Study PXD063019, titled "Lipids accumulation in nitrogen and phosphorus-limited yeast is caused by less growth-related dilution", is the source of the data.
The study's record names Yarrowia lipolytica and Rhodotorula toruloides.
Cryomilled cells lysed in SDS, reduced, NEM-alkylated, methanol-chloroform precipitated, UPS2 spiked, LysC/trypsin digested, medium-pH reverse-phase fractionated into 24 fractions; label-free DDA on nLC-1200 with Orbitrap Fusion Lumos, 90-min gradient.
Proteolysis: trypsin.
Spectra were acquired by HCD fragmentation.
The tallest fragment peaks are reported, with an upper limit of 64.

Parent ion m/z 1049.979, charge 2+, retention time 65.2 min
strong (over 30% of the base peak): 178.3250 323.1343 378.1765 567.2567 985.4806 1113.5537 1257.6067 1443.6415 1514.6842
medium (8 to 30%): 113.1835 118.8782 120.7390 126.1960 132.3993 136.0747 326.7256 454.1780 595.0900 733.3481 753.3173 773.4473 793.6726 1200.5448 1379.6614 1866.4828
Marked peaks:
  136.0747 immonium Y
  323.1343 b3-H2O
  454.1780 b4-H2O
  567.2567 b5-H2O
  753.3173 b7-H2O
  985.4806 y9
  1113.5537 y11
  1200.5448 y12
  1257.6067 y13
  1379.6614 y15-CH4SO
  1443.6415 y15
  1514.6842 y16
Peptide: EPNMLADAGSGALGAATSYM(ox)R
Match confidence: fairly confident
Modifications: oxidation on M20
Formula: C86H139N25O32S2
Matched intensity: 56%
Bonds covered: 6 of 20
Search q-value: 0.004
Measured neutral mass: 2097.943 Da